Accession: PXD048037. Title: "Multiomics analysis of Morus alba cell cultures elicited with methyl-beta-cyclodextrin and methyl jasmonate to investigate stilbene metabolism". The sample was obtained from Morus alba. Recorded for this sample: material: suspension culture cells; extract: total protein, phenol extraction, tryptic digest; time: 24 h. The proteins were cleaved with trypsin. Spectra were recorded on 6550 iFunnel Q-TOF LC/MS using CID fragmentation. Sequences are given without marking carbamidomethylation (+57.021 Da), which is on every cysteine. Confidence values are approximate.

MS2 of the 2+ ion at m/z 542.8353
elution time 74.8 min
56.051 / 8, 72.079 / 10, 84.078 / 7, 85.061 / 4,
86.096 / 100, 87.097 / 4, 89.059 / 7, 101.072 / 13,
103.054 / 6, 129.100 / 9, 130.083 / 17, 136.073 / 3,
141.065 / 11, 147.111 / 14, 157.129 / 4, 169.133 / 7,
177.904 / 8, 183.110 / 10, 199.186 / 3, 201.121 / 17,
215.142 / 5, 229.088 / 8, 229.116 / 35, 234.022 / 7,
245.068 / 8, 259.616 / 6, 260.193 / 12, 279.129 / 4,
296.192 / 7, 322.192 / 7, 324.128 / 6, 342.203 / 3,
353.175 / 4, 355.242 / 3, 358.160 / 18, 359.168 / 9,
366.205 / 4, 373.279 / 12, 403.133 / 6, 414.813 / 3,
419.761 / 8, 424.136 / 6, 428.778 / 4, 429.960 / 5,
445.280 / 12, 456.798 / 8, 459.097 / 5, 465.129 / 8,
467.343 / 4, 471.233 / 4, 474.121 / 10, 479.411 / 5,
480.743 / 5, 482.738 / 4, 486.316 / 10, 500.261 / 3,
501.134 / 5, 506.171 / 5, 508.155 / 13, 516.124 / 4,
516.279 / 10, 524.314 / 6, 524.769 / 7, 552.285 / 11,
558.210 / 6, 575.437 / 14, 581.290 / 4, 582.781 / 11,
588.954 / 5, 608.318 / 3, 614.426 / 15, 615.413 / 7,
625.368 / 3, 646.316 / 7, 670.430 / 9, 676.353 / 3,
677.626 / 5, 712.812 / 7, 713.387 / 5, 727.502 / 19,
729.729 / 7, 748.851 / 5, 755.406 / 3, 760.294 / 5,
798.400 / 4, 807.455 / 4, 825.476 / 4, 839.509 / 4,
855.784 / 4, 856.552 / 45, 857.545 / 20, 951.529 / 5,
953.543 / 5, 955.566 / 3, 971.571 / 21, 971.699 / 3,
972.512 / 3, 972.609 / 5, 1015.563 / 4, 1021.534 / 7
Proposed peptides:
- LDQ(deam)LQLLLK - 99%
Modified residues: deamidation on Q3
Share of listed intensity explained: 41%
Cleavages seen: 7 of 8
Measured neutral mass: 1083.656 Da
Stretches of unproven order: Q5-L6
Fragment assignments: imm(L/I) = 86.096; y7+ = 856.552; b2+ = 229.116; y8+ = 971.571; y6+ = 727.502; b3+ = 358.160; a2+ = 201.121; y1-NH3+ = 130.083; y5+ = 614.426; y1+ = 147.111; y3+ = 373.279; y2+ = 260.193; y1-H2O+ = 129.100; y8-H2O+ = 953.543; b7-H2O+ = 807.455; b7+ = 825.476; b5-H2O+ = 581.290; y7++ = 428.778; y7-NH3+ = 839.509